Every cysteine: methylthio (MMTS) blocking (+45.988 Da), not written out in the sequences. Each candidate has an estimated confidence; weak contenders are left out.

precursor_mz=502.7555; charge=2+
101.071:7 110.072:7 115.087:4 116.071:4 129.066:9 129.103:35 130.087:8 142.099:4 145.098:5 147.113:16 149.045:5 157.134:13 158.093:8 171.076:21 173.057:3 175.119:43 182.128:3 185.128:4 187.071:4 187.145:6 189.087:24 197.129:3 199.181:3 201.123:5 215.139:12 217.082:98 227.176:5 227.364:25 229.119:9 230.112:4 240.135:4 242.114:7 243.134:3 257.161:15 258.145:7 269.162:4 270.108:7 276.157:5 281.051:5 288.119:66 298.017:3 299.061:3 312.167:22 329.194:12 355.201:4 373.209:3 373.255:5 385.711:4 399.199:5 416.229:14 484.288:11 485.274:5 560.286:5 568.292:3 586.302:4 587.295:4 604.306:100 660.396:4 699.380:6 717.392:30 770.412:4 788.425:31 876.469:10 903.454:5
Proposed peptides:
* TDALTSSPGR, near certain, 99%
Formula: C40H69N13O17
Monoisotopic mass: 1003.4934 Da
Mass error: +3.0 ppm
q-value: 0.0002
Taxon: Homo sapiens
Measured neutral mass: 1003.496 Da
Residues the ladder does not order: T5-S6, P8-G9
Fragment matches:
175.119	y1
329.194	y3
416.229	y4
604.306	y6
717.392	y7
788.425	y8
903.454	y9
217.082	b2
288.119	b3
158.093	y1-NH3
312.167	y3-NH3
399.199	y4-NH3
699.380	y7-H2O
770.412	y8-H2O
385.711	y8-H2O 2+
270.108	b3-H2O
189.087	a2
157.134	AL-CO internal
185.128	AL internal
187.071	DA internal
187.145	LT-CO internal
197.129	LT-H2O internal
215.139	LT internal
242.114	SPG internal
373.209	ALTS internal

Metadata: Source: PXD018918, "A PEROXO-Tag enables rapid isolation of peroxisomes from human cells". Sampled organism(s): Homo sapiens. The study introduces a peroxisome-targeted 3XHA epitope tag (PEROXO-Tag) and an anti-HA immunoprecipitation workflow for rapid isolation of peroxisomes from HEK293T cells, characterised by proteomics. S-Trap digestion with trypsin; pooled whole-cell or IP peptides fractionated by basic reversed-phase HPLC; nano-LC on C18 with Q Exactive HF-X, top-20 data-dependent acquisition for spectral libraries. Sample details: strain: HEK293T; material: whole-cell lysate; extract: none (whole-cell digest); pool: Control-PEROXO and HA-PEROXO cells combined, high pH fractionated. The protease here was trypsin. The measurements were made on Q Exactive HF-X.